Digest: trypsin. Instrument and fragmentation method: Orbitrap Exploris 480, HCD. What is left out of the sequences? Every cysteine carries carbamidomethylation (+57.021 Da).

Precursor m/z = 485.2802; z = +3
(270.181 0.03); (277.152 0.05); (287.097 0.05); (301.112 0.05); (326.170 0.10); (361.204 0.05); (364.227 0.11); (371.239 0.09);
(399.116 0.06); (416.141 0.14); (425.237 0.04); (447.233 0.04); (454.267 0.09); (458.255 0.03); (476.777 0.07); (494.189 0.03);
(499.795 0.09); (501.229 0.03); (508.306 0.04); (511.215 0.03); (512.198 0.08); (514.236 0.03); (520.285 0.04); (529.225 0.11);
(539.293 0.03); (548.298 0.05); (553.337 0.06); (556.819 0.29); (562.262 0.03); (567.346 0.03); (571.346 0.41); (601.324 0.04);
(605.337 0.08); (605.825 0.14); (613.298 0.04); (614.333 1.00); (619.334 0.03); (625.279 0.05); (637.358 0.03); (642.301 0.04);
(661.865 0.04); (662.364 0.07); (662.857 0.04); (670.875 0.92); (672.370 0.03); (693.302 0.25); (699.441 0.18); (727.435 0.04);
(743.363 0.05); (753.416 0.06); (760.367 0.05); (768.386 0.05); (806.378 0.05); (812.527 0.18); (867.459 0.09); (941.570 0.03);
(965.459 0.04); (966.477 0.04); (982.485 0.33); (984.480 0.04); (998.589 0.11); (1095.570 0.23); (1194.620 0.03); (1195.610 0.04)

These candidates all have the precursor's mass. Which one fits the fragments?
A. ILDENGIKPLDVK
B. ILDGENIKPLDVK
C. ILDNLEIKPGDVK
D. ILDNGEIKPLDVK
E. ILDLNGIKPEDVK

D, peptide ILDNGEIKPLDVK. In terms of matched b and y ions, the counts are 8 for A, 8 for B, 6 for C, 10 for D and 4 for E.

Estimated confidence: 99%
Peak labels: 287.097 [int DNG]; 301.112 [int NGE]; 326.170 [int PLD]; 361.204 [y3]; 416.141 [int DNGE]; 425.237 [int PLDV]; 454.267 [int KPLD]; 499.795 [y9^2+]; 553.337 [y5-H2O]; 556.819 [y10^2+]; 571.346 [y5]; 605.825 [y11-NH3^2+]; 614.333 [y11^2+]; 625.279 [b6-NH3]; 661.865 [y12-H2O^2+]; 662.364 [y12-NH3^2+]; 670.875 [y12^2+]; 699.441 [y6]; 812.527 [y7]; 941.570 [y8]; 998.589 [y9]